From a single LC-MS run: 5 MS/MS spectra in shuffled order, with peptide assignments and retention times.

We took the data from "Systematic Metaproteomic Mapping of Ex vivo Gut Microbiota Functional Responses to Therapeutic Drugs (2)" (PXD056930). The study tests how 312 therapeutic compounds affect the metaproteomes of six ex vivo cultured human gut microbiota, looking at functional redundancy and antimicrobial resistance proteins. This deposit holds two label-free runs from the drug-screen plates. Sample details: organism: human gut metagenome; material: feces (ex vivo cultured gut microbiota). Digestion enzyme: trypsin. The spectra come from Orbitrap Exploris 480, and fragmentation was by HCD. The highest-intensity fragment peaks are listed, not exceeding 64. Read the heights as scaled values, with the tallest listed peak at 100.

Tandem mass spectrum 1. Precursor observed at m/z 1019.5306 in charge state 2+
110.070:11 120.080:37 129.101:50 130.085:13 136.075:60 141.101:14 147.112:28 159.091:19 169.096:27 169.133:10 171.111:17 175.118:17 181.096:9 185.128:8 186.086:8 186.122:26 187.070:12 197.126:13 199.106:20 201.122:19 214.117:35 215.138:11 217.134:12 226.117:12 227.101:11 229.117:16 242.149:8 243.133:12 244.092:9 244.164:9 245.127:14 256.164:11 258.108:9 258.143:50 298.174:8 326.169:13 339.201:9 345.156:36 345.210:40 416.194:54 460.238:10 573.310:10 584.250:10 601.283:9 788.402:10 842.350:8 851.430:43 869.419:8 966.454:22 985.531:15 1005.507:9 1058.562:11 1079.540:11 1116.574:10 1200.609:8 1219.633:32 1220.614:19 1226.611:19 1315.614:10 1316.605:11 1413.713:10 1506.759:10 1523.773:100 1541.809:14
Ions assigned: y1 175.118; y8 851.430; y9 966.454; y10 1079.540; y11 1226.611; y14 1523.773; b2 214.117; b3 345.156; b4 416.194; y14-NH3 1506.759; a2 186.122; internal LSG 258.143; internal VPT 298.174; immonium F 120.080
Leading candidate: NVMAVPTVFLN[+0.9840]GQSFLSGR 0.99
Recorded at 53.7 min

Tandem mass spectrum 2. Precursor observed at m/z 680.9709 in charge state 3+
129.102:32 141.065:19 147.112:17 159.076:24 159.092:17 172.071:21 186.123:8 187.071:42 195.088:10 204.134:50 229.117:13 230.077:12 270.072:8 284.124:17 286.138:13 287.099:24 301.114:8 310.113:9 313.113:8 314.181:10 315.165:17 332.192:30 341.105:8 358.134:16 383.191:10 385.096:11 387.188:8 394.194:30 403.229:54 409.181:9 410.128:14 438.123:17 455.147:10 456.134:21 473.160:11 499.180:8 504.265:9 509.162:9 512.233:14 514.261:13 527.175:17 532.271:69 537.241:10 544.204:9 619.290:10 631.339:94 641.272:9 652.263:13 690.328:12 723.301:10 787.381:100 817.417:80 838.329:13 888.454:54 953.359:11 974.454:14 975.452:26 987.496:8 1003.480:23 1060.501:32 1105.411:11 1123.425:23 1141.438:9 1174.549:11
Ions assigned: y1 147.112; y4 504.265; y5 619.290; y6 690.328; y7 787.381; y7++ 394.194; y9 987.496; b2 195.088; b3 310.113; b4 409.181; b5 537.241; b6 652.263; b7 723.301; b8 838.329; b9 953.359; b11 1141.438; y1-H2O 129.102; y3-H2O 387.188; b11-H2O 1123.425; internal PAD 284.124; internal ADV 286.138; internal PADV 383.191; internal PADVE 512.233; internal PADVEE 641.272
Leading candidate: GHDVQDADDTSIPADVEEK 0.99
Recorded at 22.2 min

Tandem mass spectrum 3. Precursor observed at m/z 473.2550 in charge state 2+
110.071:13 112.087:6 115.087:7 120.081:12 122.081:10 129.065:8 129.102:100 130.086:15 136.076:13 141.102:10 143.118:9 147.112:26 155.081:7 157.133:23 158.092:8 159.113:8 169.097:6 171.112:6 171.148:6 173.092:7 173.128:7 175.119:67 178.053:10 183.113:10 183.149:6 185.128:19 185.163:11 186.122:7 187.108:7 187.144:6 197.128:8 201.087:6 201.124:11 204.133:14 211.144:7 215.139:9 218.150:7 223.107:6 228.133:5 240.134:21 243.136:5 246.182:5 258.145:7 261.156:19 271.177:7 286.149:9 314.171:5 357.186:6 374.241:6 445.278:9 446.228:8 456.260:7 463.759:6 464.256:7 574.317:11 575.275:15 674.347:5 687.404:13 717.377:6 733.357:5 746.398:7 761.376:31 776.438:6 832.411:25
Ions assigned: y1 175.119; y4 446.228; y5 575.275; y6 674.347; y7 761.376; y8 832.411; b2 185.128; y1-NH3 158.092; a2 157.133; parent-H2O++ 464.256; internal ASV-H2O 240.134; internal ASV 258.145; immonium R-NH3 112.087
Leading candidate: IASVEEAAR 0.98
Recorded at 13.3 min

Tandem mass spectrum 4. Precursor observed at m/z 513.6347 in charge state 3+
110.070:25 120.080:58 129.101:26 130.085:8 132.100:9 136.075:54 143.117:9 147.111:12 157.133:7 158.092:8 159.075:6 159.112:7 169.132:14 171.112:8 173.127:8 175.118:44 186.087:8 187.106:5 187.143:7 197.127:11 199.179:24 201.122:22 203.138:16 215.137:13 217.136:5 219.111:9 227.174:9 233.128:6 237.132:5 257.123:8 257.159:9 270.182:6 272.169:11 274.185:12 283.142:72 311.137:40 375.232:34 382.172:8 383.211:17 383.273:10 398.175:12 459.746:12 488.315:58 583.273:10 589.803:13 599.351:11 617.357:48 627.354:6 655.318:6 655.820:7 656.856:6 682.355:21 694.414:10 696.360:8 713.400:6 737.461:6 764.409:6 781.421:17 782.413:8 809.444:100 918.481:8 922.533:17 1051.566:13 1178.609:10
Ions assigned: y1 175.118; y2 274.185; y3 375.232; y4 488.315; y5 617.357; y11++ 656.856; y12++ 713.400; b2 227.174; b3 383.273; b6 694.414; b7 809.444; b8 922.533; b9 1051.566; y1-NH3 158.092; y2-NH3 257.159; y5-H2O 599.351; a2 199.179
Leading candidate: LLRPVDDLELTVR 0.99
Recorded at 37.6 min

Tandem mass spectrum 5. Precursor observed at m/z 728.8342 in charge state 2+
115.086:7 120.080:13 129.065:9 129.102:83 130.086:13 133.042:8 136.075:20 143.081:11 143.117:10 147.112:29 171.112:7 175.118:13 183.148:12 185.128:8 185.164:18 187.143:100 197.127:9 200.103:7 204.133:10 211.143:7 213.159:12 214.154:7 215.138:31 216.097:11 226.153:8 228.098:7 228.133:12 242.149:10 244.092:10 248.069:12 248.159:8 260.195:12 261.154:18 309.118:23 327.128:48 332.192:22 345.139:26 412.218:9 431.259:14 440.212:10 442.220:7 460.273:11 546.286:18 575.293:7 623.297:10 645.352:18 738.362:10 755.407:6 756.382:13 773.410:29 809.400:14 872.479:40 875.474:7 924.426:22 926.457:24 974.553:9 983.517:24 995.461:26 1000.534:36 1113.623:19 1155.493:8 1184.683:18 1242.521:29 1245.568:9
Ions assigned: y1 147.112; y2 260.195; y4 460.273; y6 738.362; y7 809.400; y8 924.426; y9 995.461; y10 1155.493; y11 1242.521; b2 215.138; y1-H2O 129.102; y1-NH3 130.086; b2-H2O 197.127; a2 187.143; immonium C(cam) 133.042; immonium Y 136.075
Leading candidate: TLSC[+57.0215]ADAYDAELK 0.99
Recorded at 26.9 min